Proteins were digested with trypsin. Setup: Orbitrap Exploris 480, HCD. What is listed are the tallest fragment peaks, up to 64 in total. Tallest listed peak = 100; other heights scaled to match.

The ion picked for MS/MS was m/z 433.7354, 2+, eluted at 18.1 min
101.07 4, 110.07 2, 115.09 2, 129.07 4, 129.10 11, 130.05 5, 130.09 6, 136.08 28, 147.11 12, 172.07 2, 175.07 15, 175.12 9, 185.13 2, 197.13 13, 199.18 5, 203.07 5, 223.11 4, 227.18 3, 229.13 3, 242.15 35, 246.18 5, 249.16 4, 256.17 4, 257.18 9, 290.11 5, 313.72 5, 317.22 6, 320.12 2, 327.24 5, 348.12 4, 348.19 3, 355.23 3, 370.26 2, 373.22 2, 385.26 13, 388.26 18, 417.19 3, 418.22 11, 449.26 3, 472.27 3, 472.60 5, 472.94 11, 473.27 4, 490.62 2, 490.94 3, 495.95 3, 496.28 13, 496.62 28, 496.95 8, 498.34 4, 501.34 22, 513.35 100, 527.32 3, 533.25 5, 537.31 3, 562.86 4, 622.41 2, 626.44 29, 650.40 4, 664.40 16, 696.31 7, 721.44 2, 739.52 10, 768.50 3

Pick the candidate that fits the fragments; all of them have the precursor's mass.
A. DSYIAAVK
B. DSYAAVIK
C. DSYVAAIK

Candidate A: DSYIAAVK.

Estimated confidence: 99%
Peak identities: 147.11 (y1); 246.18 (y2); 317.22 (y3); 388.26 (y4); 501.34 (y5); 664.40 (y6); 203.07 (b2); 129.10 (y1-H2O); 130.09 (y1-NH3); 348.12 (b3-H2O); 175.07 (a2); 242.15 (int. AAV); 256.17 (int. IAA); 348.19 (int. YIA); 355.23 (int. IAAV); 136.08 (immonium Y)